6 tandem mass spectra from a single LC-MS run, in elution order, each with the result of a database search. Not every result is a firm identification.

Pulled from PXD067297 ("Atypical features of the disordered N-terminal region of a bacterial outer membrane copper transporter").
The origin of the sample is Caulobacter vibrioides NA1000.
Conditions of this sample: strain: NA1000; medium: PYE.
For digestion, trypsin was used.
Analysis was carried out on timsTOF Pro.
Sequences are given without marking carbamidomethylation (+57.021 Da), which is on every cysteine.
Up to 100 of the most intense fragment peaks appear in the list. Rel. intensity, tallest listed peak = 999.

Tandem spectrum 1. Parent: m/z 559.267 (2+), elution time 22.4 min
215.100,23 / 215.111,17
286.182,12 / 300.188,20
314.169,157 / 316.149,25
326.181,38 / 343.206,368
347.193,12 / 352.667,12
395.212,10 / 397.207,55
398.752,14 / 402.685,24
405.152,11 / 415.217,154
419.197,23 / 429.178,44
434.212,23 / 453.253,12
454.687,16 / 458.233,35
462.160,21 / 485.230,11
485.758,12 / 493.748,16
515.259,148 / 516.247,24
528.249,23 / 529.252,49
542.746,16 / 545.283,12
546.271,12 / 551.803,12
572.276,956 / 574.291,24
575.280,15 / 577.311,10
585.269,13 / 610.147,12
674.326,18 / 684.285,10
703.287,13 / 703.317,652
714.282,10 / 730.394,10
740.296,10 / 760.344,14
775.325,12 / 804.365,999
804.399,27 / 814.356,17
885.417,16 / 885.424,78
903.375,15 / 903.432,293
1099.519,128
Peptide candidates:
  DVVTMGGDPAR (confidence 99%)
Chemical formula: C45H76N14O17S; Calculated mass: 1116.5234 Da; Source protein: Aspartyl/glutamyl-tRNA(Asn/Gln) amidotransferase subunit C (gatC, B8GZJ6); Organism: Caulobacter vibrioides; Peptide ends: one end was not made by the enzyme; Order not shown by the fragments: D1-V2, P9-R11
Peak identities:
* 215.100 = b2
* 300.188 = int. VVT
* 314.169 = b3
* 326.181 = y3-NH3
* 343.206 = y3
* 397.207 = b4-H2O
* 402.685 = y8^2+
* 415.217 = b4
* 458.233 = y4
* 515.259 = y5
* 528.249 = b5-H2O
* 572.276 = y6
* 585.269 = b6-H2O
* 703.317 = y7
* 775.325 = b8
* 804.365 = y8
* 885.424 = y9-H2O
* 903.432 = y9

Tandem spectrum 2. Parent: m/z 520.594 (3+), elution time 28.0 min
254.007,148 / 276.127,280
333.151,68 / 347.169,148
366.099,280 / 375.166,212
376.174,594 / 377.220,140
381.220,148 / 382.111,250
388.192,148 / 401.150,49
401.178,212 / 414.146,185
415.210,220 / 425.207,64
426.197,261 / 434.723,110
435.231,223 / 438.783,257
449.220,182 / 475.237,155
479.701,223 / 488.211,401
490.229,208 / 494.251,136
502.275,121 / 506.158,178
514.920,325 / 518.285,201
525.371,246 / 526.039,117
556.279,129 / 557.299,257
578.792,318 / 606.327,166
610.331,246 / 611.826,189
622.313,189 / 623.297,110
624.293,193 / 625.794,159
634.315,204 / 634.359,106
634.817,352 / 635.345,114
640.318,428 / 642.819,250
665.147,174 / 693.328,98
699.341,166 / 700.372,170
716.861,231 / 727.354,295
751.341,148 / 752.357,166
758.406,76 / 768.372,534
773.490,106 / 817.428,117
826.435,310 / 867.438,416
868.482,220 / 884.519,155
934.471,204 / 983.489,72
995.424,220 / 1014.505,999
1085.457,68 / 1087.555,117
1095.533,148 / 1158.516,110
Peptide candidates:
  AGFQAAFVQDNHVR (confidence 99%)
Chemical formula: C69H102N22O20; Calculated mass: 1558.7641 Da; Source protein: dTDP-4-dehydrorhamnose 3,5-epimerase (CCNA_03748, A0A0H3CD10); Organism: Caulobacter vibrioides; Peptide ends: one end was not made by the enzyme; Order not shown by the fragments: A1-F3, D10-R14
Peak identities:
* 276.127 = b3
* 333.151 = int. GFQ
* 347.169 = int. FQA
* 376.174 = y6-NH3^2+
* 475.237 = b5
* 490.229 = int. FVQD
* 514.920 = p-NH3^3+
* 578.792 = y10^2+
* 622.313 = y5-H2O
* 623.297 = y5-NH3
* 634.315 = y11-NH3^2+
* 640.318 = y5
* 642.819 = y11^2+
* 693.328 = b7
* 751.341 = y6-NH3
* 768.372 = y6
* 867.438 = y7
* 1014.505 = y8

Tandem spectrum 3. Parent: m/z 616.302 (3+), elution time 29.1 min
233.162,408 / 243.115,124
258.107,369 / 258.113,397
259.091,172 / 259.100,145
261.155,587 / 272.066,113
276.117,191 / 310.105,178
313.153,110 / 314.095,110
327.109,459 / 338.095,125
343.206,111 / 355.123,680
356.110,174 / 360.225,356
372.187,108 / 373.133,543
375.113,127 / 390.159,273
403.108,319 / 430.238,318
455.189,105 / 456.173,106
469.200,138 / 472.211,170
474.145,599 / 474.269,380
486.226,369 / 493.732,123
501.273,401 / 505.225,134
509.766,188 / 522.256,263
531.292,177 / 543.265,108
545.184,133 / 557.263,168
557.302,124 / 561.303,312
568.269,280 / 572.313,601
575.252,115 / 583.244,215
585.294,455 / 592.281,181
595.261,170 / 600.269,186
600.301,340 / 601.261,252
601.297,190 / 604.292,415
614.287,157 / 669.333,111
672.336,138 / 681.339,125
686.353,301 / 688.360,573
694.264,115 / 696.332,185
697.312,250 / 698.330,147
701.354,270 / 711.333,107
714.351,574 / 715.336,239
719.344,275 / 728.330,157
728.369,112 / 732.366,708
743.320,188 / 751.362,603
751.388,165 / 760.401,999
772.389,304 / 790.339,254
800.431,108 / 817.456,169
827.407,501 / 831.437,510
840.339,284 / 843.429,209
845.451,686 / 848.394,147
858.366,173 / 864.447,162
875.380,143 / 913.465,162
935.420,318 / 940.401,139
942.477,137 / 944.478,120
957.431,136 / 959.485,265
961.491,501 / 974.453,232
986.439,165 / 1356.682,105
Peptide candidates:
  GSAQEPGYLTAAQ(+0.98)AASAPR (confidence 90%)
Chemical formula: C78H123N23O29; Calculated mass: 1845.8857 Da; Source protein: TonB-dependent receptor (CCNA_01859, A0A0H3C8C8); Organism: Caulobacter vibrioides; Order not shown by the fragments: G1-Y8, A17-R19
Peak identities:
* 343.206 = y3
* 430.238 = y4
* 455.189 = b5-H2O
* 456.173 = b5-NH3
* 501.273 = y5
* 572.313 = y6
* 701.354 = y7
* 772.389 = y8
* 790.339 = b8
* 843.429 = y9
* 944.478 = y10
* 986.439 = b10-H2O
* 1356.682 = y14-H2O

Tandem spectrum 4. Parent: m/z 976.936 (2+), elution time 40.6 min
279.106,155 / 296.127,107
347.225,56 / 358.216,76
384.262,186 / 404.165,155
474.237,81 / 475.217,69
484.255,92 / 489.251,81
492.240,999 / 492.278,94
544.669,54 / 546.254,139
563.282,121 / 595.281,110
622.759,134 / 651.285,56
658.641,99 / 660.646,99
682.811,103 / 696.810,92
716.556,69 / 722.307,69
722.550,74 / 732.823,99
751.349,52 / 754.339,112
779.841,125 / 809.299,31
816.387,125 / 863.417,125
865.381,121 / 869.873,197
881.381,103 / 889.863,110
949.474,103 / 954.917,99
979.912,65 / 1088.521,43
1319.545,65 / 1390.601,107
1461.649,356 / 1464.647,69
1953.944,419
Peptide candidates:
  RYDDTVDTYNFAPVNY (confidence 80%)
Peak identities:
* 279.106 = y2-NH3
* 296.127 = y2
* 474.237 = y4-H2O
* 475.217 = y4-NH3
* 492.240 = y4
* 546.254 = y5-NH3
* 563.282 = y5
* 651.285 = b5
* 722.307 = b12-H2O^2+
* 779.841 = b13^2+
* 865.381 = b7
* 1088.521 = y9
* 1390.601 = b11
* 1461.649 = b12

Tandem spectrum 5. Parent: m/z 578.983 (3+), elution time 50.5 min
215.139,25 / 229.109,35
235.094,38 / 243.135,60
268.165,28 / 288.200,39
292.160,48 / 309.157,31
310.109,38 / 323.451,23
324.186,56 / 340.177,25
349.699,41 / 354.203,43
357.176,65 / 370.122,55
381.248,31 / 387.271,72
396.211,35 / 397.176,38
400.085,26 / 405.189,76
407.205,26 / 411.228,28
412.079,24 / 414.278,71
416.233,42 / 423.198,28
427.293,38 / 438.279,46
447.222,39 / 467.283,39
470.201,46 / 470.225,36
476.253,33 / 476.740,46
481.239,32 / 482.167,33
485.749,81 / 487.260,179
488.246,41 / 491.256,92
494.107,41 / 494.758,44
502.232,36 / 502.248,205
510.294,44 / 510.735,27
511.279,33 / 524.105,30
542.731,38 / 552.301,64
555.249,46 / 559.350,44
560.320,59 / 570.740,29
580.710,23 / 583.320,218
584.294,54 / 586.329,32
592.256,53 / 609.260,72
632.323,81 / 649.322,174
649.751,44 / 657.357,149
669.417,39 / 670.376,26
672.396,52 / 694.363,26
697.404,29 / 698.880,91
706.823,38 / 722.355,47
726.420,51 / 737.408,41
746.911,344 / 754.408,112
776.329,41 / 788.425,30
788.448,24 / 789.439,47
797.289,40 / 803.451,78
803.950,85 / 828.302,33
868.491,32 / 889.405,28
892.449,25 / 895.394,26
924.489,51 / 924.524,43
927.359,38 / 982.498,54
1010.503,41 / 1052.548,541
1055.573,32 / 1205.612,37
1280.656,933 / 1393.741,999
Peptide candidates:
  ELVIDLAGHDIGDVIR (confidence 99%)
Chemical formula: C76H127N21O25; Calculated mass: 1733.9312 Da; Source protein: Large ribosomal subunit protein bL25 (rplY, B8GZU9); Organism: Caulobacter vibrioides; Peptide ends: one end was not made by the enzyme; Order not shown by the fragments: H9-D10, I11-D13, I15-R16
Peak identities:
* 215.139 = a2
* 243.135 = b2
* 288.200 = y2
* 357.176 = int. DLAG
* 387.271 = y3
* 423.198 = int. GHDI
* 491.256 = y9^2+
* 552.301 = b5-H2O
* 583.320 = y11^2+
* 632.323 = y12-NH3^2+
* 672.396 = y6
* 746.911 = y14^2+
* 803.451 = y15^2+
* 803.950 = y15^2+ isotope
* 924.489 = y8
* 1052.548 = y10
* 1280.656 = y12
* 1393.741 = y13

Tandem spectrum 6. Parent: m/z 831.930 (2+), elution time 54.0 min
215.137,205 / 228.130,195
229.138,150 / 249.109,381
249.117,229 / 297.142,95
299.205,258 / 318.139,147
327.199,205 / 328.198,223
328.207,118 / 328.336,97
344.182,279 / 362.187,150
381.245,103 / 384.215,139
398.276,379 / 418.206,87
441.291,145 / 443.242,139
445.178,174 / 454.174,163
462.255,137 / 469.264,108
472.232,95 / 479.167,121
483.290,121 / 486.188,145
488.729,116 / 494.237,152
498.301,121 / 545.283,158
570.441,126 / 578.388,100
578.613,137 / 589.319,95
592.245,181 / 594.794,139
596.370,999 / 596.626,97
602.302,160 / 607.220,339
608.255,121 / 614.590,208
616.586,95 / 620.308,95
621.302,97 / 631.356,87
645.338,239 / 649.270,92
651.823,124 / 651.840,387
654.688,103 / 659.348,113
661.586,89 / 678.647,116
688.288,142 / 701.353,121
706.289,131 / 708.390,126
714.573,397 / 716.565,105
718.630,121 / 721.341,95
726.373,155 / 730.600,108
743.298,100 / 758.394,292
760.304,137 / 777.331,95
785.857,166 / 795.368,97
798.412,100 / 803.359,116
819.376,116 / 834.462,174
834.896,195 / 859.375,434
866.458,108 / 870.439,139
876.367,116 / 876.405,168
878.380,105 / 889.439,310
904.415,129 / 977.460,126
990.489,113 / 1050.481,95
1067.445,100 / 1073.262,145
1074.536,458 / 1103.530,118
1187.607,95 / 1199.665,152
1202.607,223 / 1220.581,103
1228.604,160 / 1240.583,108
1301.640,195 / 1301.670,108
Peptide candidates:
  GVAVVGICNGFQVLTE (confidence 99%)
Chemical formula: C73H119N19O23S; Calculated mass: 1661.8447 Da; Source protein: Phosphoribosylformylglycinamidine synthase subunit PurQ (purQ, Q9A5F3); Organism: Caulobacter vibrioides; Peptide ends: one end was not made by the enzyme; Order not shown by the fragments: G1-V4, V5-G6, C8-N9, G10-F11, T15-E16
Peak identities:
* 249.109 = y2
* 299.205 = a4
* 327.199 = b4
* 344.182 = y3-H2O
* 362.187 = y3
* 443.242 = y4-H2O
* 479.167 = int. CNGF
* 483.290 = b6
* 589.319 = y5
* 596.370 = b7
* 870.439 = b9
* 889.439 = y8-H2O
* 1074.536 = b11
* 1202.607 = b12
* 1220.581 = y11-NH3
* 1301.670 = b13